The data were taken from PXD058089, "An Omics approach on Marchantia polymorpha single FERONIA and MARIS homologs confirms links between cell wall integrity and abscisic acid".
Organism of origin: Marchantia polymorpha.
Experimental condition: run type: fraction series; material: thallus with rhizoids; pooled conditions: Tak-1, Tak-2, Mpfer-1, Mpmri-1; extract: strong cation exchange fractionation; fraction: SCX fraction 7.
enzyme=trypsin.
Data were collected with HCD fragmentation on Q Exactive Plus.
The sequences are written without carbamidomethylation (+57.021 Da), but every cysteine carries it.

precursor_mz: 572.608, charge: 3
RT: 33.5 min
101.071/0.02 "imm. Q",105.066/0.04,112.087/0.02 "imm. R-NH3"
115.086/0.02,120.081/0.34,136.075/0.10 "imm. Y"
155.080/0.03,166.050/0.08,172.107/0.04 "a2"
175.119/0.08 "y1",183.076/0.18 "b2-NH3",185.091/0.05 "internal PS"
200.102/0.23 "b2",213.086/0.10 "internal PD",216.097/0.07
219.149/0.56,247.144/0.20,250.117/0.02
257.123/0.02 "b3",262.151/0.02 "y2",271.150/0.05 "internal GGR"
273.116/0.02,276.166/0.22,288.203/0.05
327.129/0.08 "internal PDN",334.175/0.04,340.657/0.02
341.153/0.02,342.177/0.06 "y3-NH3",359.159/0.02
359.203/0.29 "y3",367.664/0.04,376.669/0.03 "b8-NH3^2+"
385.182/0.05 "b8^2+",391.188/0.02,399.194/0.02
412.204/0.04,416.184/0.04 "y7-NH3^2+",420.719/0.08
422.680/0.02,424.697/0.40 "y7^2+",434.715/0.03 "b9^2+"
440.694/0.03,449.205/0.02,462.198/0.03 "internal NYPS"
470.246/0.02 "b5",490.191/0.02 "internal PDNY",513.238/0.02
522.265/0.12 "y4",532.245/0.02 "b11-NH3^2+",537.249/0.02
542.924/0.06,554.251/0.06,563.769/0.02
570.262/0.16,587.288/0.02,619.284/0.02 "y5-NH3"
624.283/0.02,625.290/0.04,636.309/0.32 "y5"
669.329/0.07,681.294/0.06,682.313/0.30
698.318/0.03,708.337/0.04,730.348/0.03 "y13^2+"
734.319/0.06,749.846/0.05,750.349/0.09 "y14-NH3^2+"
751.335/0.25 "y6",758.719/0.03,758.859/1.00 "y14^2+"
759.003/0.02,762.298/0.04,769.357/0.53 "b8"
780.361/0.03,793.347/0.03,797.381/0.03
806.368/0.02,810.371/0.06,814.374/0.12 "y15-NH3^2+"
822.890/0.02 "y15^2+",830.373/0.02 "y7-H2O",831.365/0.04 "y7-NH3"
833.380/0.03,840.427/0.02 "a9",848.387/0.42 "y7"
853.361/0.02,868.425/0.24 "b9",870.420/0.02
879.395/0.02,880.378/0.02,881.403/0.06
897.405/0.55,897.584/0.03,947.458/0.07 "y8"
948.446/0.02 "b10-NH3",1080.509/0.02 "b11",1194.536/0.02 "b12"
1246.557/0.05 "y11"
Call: AQGGRPSDVPDNYPSR (99%)
Elemental formula: C71H110N24O26; Theoretical neutral mass: 1714.8023 Da; Bond coverage: 12 of 15; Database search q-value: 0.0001
Likely co-fragmented peptide: FVSQGAYDTR, 2+, precursor 572.28. Ions: b2 (247.144); y2 (276.166); b3 (334.175); y5 (625.290); y6 (682.313); y7 (810.371); y8 (897.405)